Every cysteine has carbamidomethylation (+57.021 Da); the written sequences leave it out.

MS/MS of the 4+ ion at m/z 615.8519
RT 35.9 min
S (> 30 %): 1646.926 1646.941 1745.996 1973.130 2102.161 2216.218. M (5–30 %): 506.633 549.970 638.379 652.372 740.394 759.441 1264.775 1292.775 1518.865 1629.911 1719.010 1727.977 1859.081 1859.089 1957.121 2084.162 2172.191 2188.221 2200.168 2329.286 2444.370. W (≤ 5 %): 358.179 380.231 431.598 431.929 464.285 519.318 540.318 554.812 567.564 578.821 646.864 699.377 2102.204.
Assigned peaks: 1745.996 (b15) | 2102.161 (b18) | 1973.130 (b17) | 1646.926 (b14) | 2216.218 (b19) | 1859.081 (b16) | 1292.775 (b11) | 759.441 (b13++) | 2329.286 (b20) | 506.633 (b13+++) | 2084.162 (b18-H2O) | 1264.775 (a11) | 2188.221 (a19) | 1727.977 (b15-H2O) | 638.379 (b11-NH3++) | 1629.911 (b14-NH3) | 519.318 (b4) | 431.929 (b11+++ M+1) | 431.598 (b11+++)
Sequences that fit:
  RPKHPIKHQGLPQEVLNENLL [99%]
Elemental formula: C110H182N34O30 | Calculated mass: 2459.3761 Da | Mass error: +1.0 ppm | Intensity explained: 72% | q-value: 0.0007 | Taxon: Bos taurus | Precursor neutral mass: 2459.378 Da | Termini: one end was not made by the enzyme

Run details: Species of origin: Arabidopsis thaliana. The protein sample was treated with chymotrypsin for digestion.